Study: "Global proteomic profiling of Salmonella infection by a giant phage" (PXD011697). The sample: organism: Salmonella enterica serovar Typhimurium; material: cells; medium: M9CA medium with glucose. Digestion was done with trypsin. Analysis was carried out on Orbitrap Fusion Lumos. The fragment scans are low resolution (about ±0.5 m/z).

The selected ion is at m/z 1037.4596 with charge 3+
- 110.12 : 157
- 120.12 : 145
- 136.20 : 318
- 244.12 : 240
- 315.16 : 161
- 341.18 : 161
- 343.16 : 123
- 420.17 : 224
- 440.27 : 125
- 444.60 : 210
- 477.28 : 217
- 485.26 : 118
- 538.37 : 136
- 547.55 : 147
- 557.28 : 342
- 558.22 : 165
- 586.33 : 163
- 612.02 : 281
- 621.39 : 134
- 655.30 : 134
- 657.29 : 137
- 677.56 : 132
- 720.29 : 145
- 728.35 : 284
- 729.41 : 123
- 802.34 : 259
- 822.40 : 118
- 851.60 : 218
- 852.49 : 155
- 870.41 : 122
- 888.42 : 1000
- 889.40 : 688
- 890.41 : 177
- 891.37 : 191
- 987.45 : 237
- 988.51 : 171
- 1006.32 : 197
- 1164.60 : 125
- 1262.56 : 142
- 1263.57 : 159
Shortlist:
- AFEHTAAYDSM[Oxidation]IANYFGSMVPAYHGESK 95%
PTMs: oxidation on M11 | Precursor error: -0.5 ppm | Share of listed intensity explained: 68% | Bonds covered: 15 of 27 | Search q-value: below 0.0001 | Measured neutral mass: 3109.357 Da | Order taken from the database: A1-H4, M11-I12, A13-Y15, G17-M19, P21-A22, G25-K28
Ions assigned: y4 420.17, y5 557.28, y6 720.29, y8 888.42, y8^2+ 444.60, y9 987.45, y12 1262.56, b4 485.26, b5 586.33, b6 657.29, b7 728.35, b8 891.37, b9 1006.32, b10^2+ 547.55, b12^2+ 677.56, b15^2+ 851.60, y8-18 or y16-18^2+ 870.41, imm. H 110.12, imm. F 120.12, imm. Y 136.20, y5 iso1 558.22, b7 iso1 729.41, y8 iso1 889.40, y9 iso1 988.51